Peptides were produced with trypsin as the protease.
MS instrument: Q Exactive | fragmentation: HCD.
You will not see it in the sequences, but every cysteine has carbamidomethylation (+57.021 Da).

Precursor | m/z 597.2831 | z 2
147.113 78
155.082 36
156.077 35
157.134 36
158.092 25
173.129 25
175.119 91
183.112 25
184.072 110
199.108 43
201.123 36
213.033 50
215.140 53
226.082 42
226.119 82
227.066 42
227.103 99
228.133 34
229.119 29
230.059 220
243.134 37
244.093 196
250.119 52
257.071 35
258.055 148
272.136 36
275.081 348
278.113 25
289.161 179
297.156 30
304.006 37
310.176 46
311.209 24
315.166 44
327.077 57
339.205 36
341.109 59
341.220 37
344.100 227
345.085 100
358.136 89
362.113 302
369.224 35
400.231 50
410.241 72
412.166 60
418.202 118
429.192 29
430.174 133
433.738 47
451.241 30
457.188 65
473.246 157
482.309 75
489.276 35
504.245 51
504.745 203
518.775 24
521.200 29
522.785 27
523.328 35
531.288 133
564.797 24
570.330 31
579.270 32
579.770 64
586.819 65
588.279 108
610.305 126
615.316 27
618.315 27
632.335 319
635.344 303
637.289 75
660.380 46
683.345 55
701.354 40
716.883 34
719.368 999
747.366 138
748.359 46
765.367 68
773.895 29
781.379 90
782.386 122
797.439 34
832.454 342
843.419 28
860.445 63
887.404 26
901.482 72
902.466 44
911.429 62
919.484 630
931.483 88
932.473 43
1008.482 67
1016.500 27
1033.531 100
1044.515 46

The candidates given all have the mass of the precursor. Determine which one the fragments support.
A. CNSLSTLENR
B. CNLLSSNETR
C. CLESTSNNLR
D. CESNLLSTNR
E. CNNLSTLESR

Answer: A
Totals of matched b and y ions: 11 for A, 5 for B, 2 for C, 3 for D and 4 for E.

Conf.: secure
Ions assigned:
158.092	y1-NH3
173.129	internal SL-CO
175.119	y1
183.112	internal SL-H2O
201.123	internal SL
215.140	internal TL
226.082	internal EN-H2O
243.134	internal LE
244.093	internal EN
257.071	b2-H2O
258.055	b2-NH3
272.136	y2-NH3
275.081	b2
289.161	y2
297.156	internal NSL-H2O
315.166	internal NSL
344.100	b3-H2O
345.085	b3-NH3
362.113	b3
418.202	y3
451.241	y8-H2O 2+
457.188	b4-H2O
531.288	y4
588.279	prec-H2O 2+
615.316	y5-NH3
632.335	y5
701.354	y6-H2O
719.368	y6
832.454	y7
901.482	y8-H2O
902.466	y8-NH3
919.484	y8
1016.500	y9-NH3
1033.531	y9